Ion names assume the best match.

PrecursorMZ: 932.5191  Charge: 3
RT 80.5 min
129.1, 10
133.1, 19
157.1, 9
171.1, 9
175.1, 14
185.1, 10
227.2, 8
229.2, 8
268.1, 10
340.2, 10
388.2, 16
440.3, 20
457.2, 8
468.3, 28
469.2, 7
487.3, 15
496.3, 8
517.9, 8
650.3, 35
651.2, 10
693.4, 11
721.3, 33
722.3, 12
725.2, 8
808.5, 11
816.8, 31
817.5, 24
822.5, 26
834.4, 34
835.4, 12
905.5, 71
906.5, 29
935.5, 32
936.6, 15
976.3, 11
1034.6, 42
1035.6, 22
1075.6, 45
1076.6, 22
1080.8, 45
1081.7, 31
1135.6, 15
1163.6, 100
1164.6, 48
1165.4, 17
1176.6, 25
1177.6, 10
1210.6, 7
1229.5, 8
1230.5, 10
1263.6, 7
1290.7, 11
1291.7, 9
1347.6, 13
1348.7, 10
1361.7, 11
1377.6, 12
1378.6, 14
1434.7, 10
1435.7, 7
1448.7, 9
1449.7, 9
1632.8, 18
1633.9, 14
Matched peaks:
ion	m/z
y1 +R	175.1
y4 +AAA	388.2
y5 +V	487.3
y6 +Y	650.3
y7 +A	721.3
y8 +L	834.4
y9 +A	905.5
y11 +GI	1075.6
y12 +T	1176.6
y13 +N	1290.7
y14 +G	1347.6
y15 +S	1434.7
y17 +PT	1632.8
y17++	816.8
y25++	1263.6
b2 +GV	157.1
b4 +LK[+42.0106]	440.3
b7 +PGV	693.4
b8 +E	822.5
b9 +L	935.5
b9++	468.3
b10 +V	1034.6
b10++	517.9
b11 +E	1163.6
b13 +PT	1361.7
b14 +S	1448.7
b14++	725.2
y2-NH3	229.2
a2	129.1
a11	1135.6
y6 M+1	651.2
y7 M+1	722.3
y8 M+1	835.4
y9 M+1	906.5
b9 M+1	936.6
b10 M+1	1035.6
y11 M+1	1076.6
b11 M+1	1164.6
y12 M+1	1177.6
y13 M+1	1291.7
y14 M+1	1348.7
y15 M+1	1435.7
b14 M+1	1449.7
y17 M+1	1633.9
Candidates:
1. GVLK[+42.0106]PGVELVEPTSGNTGIALAYVAAAR 0.60
2. [+42.0106]-GVLKPGVELVEPTSGNTGIALAYVAAAR 0.05
Observed mass: 2794.535 Da

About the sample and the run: The enzyme used for digestion was trypsin. Run on Orbitrap Fusion, fragmented with HCD. Expect fragment mass errors of up to 0.5 m/z.